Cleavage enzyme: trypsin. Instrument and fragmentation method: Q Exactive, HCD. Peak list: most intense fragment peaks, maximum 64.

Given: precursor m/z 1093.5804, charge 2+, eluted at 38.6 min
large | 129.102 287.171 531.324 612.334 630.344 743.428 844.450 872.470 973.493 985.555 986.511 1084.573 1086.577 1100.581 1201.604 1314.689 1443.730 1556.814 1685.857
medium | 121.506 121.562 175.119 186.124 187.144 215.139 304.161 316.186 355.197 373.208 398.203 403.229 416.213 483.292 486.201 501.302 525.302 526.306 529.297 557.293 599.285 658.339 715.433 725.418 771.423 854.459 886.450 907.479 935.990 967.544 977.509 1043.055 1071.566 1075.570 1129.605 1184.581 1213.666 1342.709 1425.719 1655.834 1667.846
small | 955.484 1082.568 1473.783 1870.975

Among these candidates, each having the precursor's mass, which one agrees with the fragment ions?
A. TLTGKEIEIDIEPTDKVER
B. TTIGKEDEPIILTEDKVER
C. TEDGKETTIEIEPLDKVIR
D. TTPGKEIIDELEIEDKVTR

Answer: A
Matched b and y ions per candidate: 29 for A, 16 for B, 2 for C and 3 for D.

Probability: 0.99
Identified fragments: y1 = 175.119 | y2 = 304.161 | y3 = 403.229 | y4 = 531.324 | y7 = 844.450 | y8 = 973.493 | y9 = 1086.577 | y10 = 1201.604 | y11 = 1314.689 | y12 = 1443.730 | y13 = 1556.814 | y14 = 1685.857 | y15^2 = 907.479 | y16 = 1870.975 | y16^2 = 935.990 | y17^2 = 986.511 | y18^2 = 1043.055 | b2 = 215.139 | b3 = 316.186 | b4 = 373.208 | b5 = 501.302 | b6 = 630.344 | b7 = 743.428 | b8 = 872.470 | b9 = 985.555 | b10 = 1100.581 | b11 = 1213.666 | b12 = 1342.709 | b15 = 1655.834 | y8-H2O = 955.484 | y10-NH3 = 1184.581 | y12-H2O = 1425.719 | y14-H2O = 1667.846 | y17-H2O^2 = 977.509 | b4-H2O = 355.197 | b5-H2O = 483.292 | b6-H2O = 612.334 | b7-H2O = 725.418 | b8-H2O = 854.459 | b9-H2O = 967.544 | b10-H2O = 1082.568 | a2 = 187.144 | a7 = 715.433 | parent-H2O^2 = 1084.573 | internal-GK = 186.124 | internal-TGK = 287.171 | internal-TGKE = 416.213